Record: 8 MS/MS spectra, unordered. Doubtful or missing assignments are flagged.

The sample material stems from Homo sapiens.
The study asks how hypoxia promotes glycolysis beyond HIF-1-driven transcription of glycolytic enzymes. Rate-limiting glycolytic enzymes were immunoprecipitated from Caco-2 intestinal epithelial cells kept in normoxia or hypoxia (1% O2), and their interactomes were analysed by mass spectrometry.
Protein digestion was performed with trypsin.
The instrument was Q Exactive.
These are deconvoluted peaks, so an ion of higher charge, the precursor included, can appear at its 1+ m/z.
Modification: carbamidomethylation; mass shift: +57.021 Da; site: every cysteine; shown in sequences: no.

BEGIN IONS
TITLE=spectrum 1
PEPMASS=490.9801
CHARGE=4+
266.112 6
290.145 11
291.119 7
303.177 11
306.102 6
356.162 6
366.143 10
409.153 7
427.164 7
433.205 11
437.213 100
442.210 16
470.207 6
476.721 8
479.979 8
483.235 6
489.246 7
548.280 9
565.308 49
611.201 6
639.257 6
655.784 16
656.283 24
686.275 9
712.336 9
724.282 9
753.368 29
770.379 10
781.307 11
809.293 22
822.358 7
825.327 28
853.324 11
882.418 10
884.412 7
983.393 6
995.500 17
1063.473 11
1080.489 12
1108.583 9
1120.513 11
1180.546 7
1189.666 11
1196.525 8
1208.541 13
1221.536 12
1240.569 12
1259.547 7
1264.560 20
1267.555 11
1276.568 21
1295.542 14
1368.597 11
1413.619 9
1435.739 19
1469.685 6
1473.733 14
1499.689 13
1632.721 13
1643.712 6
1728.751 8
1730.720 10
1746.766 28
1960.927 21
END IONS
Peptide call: TLNDELEIIEGMKFDR with a calcium ion in place of two protons (+37.947 Da) (unlocalised) (high, 90%)
Organism: Homo sapiens
Ions assigned: {"290.15": "y2", "437.21": "y3", "489.25": "y8-H2O++", "548.28": "y4-NH3", "565.31": "y4", "611.20": "b5", "724.28": "b6", "753.37": "y6", "825.33": "a7", "853.32": "b7", "882.42": "y7", "995.50": "y8", "1108.58": "y9", "1180.55": "a10", "1208.54": "b10", "1632.72": "y13", "1728.75": "y14-H2O", "1746.77": "y14"}

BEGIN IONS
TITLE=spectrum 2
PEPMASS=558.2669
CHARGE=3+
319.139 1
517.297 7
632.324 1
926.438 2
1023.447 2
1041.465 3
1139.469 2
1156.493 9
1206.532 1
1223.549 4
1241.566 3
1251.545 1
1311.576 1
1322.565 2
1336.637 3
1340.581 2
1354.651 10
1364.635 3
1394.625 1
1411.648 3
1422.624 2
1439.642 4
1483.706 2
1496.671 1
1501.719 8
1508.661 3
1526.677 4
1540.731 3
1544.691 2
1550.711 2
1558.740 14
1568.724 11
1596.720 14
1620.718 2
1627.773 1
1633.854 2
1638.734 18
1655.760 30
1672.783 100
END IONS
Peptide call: none found

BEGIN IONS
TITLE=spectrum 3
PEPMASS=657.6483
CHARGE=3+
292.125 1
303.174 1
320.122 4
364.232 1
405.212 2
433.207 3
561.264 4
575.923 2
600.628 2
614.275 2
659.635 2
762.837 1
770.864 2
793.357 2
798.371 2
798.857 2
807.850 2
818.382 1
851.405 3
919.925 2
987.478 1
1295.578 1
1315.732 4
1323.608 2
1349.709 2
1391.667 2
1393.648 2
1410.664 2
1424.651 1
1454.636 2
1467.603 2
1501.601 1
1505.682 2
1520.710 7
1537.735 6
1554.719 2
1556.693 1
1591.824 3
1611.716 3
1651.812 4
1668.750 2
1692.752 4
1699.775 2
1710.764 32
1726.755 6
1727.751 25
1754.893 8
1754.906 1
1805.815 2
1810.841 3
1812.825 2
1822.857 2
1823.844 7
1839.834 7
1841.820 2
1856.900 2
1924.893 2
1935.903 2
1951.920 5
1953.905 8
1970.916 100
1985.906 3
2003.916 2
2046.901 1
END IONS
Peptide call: FLDGNELTLADCNLLPK with a calcium ion in place of two protons (+37.947 Da) (unlocalised) (very low, 30%)
Ions assigned: {"405.21": "a4", "433.21": "b4", "798.37": "y14++", "1501.60": "b13", "1520.71": "y13-H2O", "1692.75": "y15-H2O", "1710.76": "y15", "1727.75": "b15", "1805.82": "y16-H2O", "1823.84": "y16", "1970.92": "prec"}

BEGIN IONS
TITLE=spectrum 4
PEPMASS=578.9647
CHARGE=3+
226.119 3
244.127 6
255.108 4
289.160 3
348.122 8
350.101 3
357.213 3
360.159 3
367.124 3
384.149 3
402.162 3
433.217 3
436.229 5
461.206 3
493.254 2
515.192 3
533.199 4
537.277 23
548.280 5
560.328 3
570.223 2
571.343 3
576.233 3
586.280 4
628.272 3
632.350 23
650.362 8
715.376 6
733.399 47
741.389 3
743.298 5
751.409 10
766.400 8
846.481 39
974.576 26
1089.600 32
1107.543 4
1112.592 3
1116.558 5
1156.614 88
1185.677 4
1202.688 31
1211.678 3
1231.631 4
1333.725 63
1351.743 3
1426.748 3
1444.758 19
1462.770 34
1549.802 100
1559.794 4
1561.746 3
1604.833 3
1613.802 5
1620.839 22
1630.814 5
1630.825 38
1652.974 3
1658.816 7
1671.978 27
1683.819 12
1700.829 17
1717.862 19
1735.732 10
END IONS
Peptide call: NASEMIDKLT[Dehydrated]LTFNR (high, 90%)
Formula: C75H123N21O24S; Precursor error: -2.8 ppm; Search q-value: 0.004; Organism: Homo sapiens
Ions assigned: {"244.13": "internal DK", "255.11": "b3-H2O", "289.16": "y2", "348.12": "internal SEM", "357.21": "internal IDK", "360.16": "internal MID", "384.15": "b4-H2O", "402.16": "b4", "436.23": "y3", "461.21": "internal SEMI", "515.19": "b5-H2O", "533.20": "b5", "537.28": "y4", "628.27": "b6-H2O", "632.35": "y5-H2O", "650.36": "y5", "733.40": "y6", "743.30": "b7-H2O", "766.40": "y13-H2O++", "846.48": "y7", "974.58": "y8", "1089.60": "y9", "1202.69": "y10", "1333.73": "y11", "1444.76": "y12-H2O", "1462.77": "y12", "1549.80": "y13", "1620.84": "y14"}

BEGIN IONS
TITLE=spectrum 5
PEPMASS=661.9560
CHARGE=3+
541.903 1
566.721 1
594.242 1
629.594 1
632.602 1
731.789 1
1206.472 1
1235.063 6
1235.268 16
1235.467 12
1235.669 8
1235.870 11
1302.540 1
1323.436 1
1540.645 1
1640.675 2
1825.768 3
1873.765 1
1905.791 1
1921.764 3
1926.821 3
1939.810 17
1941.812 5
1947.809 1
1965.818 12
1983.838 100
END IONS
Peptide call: GTADVTHDLQEMKEESR with a potassium ion in place of a proton (+37.956 Da); the site is not settled (low, 40%)
Ions assigned: {"594.24": "b11-H2O++", "1302.54": "y10", "1540.65": "y12", "1825.77": "y15", "1926.82": "y16", "1983.84": "prec"}

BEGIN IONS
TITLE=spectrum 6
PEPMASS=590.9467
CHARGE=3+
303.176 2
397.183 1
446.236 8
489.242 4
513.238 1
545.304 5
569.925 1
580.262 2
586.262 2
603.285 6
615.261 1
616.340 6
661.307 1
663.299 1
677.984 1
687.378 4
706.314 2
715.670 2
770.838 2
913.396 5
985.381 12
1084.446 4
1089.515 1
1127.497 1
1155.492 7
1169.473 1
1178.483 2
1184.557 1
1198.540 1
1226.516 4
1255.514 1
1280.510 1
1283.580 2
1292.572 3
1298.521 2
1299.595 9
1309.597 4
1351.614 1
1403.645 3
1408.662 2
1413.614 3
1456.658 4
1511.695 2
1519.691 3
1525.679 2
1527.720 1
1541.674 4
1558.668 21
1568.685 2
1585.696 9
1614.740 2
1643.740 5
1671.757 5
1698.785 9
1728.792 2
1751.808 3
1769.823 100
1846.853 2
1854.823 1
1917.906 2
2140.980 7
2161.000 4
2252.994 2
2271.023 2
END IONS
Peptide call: VIFLEDDDVAAVVDGR, carrying a calcium ion in place of two protons (+37.947 Da) at an undetermined site (high, 90%)
Organism: Homo sapiens
Ions assigned: {"446.24": "y4", "545.30": "y5", "616.34": "y6", "687.38": "y7", "770.84": "y14-H2O++", "985.38": "b8", "1084.45": "b9", "1127.50": "a10", "1155.49": "b10", "1169.47": "y11", "1226.52": "b11", "1280.51": "y12-H2O", "1298.52": "y12", "1558.67": "y14", "1671.76": "y15"}

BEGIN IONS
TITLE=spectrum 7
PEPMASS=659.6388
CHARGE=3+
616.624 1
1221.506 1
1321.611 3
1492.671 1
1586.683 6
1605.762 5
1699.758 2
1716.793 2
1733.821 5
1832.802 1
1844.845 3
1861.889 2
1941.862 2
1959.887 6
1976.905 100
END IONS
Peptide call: DQQLEALQQEHLDLMK and a calcium ion in place of two protons (+37.947 Da), position not fixed by the fragments (low, 40%)
Ions assigned: {"1221.51": "b10", "1492.67": "y12", "1586.68": "b13", "1605.76": "y13", "1699.76": "b14", "1716.79": "y14-NH3", "1733.82": "y14", "1844.85": "y15-NH3", "1861.89": "y15", "1976.91": "prec"}

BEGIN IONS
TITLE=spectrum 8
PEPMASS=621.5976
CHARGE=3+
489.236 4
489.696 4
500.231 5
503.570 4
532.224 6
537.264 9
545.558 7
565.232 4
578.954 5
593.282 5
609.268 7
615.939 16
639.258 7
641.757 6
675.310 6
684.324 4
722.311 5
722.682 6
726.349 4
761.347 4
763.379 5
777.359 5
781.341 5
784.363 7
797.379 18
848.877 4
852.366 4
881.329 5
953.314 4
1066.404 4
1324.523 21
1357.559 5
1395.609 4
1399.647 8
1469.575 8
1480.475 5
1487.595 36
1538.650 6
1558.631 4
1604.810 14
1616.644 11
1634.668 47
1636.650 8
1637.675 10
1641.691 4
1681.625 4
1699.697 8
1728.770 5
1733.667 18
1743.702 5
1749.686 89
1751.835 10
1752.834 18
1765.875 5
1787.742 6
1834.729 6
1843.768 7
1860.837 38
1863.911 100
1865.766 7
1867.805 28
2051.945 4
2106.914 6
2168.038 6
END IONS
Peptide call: IDFYFDENPYFENK with a sodium ion in place of a proton (+21.982 Da) (unlocalised) (very low, 30%)
Ions assigned: {"537.26": "y4", "545.56": "y12+++", "797.38": "y6", "1066.40": "b8", "1324.52": "y10", "1469.58": "y11-H2O", "1487.60": "y11", "1616.64": "y12-H2O", "1634.67": "y12", "1749.69": "y13"}